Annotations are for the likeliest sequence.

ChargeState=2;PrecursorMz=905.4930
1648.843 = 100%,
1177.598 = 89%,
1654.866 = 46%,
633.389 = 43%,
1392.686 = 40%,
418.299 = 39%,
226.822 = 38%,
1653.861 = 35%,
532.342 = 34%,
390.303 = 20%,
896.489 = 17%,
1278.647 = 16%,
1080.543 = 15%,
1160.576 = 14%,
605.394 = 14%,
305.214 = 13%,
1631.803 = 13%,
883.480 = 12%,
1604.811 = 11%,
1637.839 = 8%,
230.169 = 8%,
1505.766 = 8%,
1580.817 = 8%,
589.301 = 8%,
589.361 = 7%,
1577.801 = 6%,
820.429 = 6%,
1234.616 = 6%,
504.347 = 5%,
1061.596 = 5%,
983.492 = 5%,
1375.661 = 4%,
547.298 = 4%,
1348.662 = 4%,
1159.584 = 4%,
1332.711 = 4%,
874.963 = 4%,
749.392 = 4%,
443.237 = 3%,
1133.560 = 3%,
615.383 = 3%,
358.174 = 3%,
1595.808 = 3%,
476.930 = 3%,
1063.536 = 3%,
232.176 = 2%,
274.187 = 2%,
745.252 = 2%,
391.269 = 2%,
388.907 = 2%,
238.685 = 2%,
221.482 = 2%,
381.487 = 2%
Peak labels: y2 (274.187), tag ion (305.214), PPY internal (358.174), a1 (390.303), b1 (418.299), y3-NH3 (443.237), a2 (504.347), b2 (532.342), y4 (547.298), y10++ (589.301), a3 (605.394), b3-H2O (615.383), b3 (633.389), y6 (749.392), y7 (820.429), parent-H2O++ (896.489), y8 (983.492), b7 (1061.596), y9 (1080.543), y10-H2O (1159.584), y10-NH3 (1160.576), y10 (1177.598), y11 (1278.647), b10-H2O (1332.711), y12-NH3 (1375.661), y12 (1392.686)
Suggested sequence: [TMTpro]-LNTPPYATTSWVR
Reliability: very strong
Next best: nothing close
Formula: C77[13C]7H129N19[15N]2O23 | Calculated mass: 1808.9746 Da | Mass error: -1.7 ppm | Matched intensity: 55% | Cleavages seen: 9 of 12 | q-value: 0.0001 | Protein: DNA polymerase III polC-type (polC, Q6ML77) | Position in protein: 25-37 | Observed mass: 1808.971 Da

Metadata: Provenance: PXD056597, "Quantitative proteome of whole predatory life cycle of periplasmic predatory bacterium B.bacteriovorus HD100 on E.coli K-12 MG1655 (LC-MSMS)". Organism of origin: Bdellovibrio bacteriovorus HD100. The sample: strain: HD100 and K-12 MG1655; material: cell pellet; genotype: wild type; medium: Ca/HEPES buffer. Digest: trypsin. The measurements were made on Orbitrap Fusion Lumos.